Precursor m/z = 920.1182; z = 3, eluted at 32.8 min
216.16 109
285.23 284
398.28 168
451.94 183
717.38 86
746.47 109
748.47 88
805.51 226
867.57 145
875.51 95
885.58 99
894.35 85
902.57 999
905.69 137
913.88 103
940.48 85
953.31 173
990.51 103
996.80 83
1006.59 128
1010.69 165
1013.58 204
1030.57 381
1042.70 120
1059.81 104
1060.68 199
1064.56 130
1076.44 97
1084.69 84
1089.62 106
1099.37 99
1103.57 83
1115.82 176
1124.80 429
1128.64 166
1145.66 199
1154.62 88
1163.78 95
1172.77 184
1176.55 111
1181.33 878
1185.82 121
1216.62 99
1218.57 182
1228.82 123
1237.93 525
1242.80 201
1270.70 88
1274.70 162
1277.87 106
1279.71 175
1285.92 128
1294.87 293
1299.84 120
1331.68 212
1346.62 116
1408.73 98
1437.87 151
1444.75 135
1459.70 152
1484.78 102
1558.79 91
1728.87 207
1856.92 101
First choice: (cam)-LNIIEVDRGSGSWEDQPGGTNSLTR (55%)
Neutral mass: 2757.333 Da
Fragment annotation:
* 902.57 = y9
* 1181.33 = y22++
* 1237.93 = y23++
* 1124.80 = y21++
* 1030.57 = y10
* 1294.87 = y24++
* 285.23 = b2
* 805.51 = y8
* 1728.87 = b15
* 1013.58 = y10-NH3
* 1145.66 = y11
* 451.94 = y9++
* 1115.82 = y21-H2O++
* 953.31 = y18++
* 398.28 = b3
* 1128.64 = y11-NH3
* 1010.69 = b8 or y19++
* 1274.70 = y12
* 1285.92 = y24-H2O++
* 1228.82 = y23-H2O++
* 1185.82 = b22++
* 1484.78 = b13
* 1856.92 = b16
* 885.58 = y9-NH3
* 748.47 = y7
* 1154.62 = b10

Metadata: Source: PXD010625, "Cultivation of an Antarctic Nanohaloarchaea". Experimental condition: run type: fraction series; organism: Candidatus Nanohaloarchaeum antarcticus with Halorubrum lacusprofundi (enrichment co-culture); material: cells (whole cell protein extract); extract: SDS-PAGE gel slice, in-gel trypsin digest; fraction: gel slice below 52 kDa. Digested with trypsin. Note that the instrument was Orbitrap Fusion Lumos. MS2 resolution: low (0.5 m/z tolerance).